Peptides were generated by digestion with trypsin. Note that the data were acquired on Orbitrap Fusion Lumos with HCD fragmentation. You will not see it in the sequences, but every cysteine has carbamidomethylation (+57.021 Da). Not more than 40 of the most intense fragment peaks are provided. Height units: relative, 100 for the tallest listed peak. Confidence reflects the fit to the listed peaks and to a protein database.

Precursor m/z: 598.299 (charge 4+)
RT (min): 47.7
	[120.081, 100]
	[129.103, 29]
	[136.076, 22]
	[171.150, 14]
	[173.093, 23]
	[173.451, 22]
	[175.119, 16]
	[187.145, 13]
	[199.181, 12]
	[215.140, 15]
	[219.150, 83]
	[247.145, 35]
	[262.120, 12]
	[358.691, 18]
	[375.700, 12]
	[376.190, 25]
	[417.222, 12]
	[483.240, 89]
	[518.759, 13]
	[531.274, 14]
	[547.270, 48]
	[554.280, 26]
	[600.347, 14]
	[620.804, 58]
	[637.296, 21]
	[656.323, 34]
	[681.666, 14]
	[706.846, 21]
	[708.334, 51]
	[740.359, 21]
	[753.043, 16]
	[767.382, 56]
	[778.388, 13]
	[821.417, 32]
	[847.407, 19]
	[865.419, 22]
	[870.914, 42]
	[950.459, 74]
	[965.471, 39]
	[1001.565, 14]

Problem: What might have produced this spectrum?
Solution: IGDNHQLSLTAFGAPQWHNQR
ID confidence: firm

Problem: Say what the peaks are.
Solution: F immonium = 120.081 | internal TA = 173.093 | y1 = 175.119 | internal LT-CO = 187.145 | internal LT = 215.140 | y3 = 417.222 | y7^2 = 483.240 | y8^2 = 518.759 | b10-H2O^2 = 531.274 | y9^2 = 547.270 | y4 = 554.280 | y10^2 = 620.804 | y11^2 = 656.323 | y12^2 = 706.846 | y5 = 740.359 | b7 = 778.388 | b8-H2O = 847.407 | b8 = 865.419 | y7 = 965.471